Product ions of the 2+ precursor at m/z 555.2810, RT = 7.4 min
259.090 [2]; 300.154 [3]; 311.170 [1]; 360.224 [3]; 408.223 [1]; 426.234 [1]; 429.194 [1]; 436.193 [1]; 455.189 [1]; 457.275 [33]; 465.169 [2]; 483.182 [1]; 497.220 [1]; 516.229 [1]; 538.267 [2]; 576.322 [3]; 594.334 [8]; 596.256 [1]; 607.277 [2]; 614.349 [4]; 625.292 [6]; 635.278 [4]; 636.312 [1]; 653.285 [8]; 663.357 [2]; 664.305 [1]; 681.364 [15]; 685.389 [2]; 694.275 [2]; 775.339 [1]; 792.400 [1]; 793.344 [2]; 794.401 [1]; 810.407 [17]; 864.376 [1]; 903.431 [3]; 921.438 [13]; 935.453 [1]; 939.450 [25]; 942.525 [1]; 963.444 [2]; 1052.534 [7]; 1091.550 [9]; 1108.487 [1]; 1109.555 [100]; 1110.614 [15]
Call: GLEESHPNVK (confidence 99%)
PTMs: none | Formula: C47H76N14O17 | Monoisotopic mass: 1108.5513 Da | Precursor mass error: -3.5 ppm | Backbone bonds with an ion: 9 of 9 | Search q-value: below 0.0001 | Protein's organism: Saccharomyces cerevisiae | Measured neutral mass: 1108.547 Da | Order not shown by the fragments: none
Peak identities: 259.09: internal EE | 300.15: b3+ | 311.17: internal PNV | 360.22: y3+ | 429.19: b4+ | 436.19: internal SHPN | 457.28: y4+ | 483.18: internal EESH | 516.23: b5+ | 594.33: y5+ | 625.29: a6+ | 635.28: b6-H2O+ | 653.29: b6+ | 663.36: y6-H2O+ | 681.36: y6+ | 792.40: y7-H2O+ | 810.41: y7+ | 864.38: b8+ | 921.44: y8-H2O+ | 935.45: a9+ | 939.45: y8+ | 963.44: b9+ | 1052.53: y9+ | 1109.56: prec+

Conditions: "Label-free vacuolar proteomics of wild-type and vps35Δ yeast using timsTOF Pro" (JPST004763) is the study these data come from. This one is from Saccharomyces cerevisiae. The sample: strain: BY4741; material: isolated vacuoles; genotype: vps35 deletion; time: stationary phase. Digestion enzyme: trypsin. Instrument | timsTOF Pro.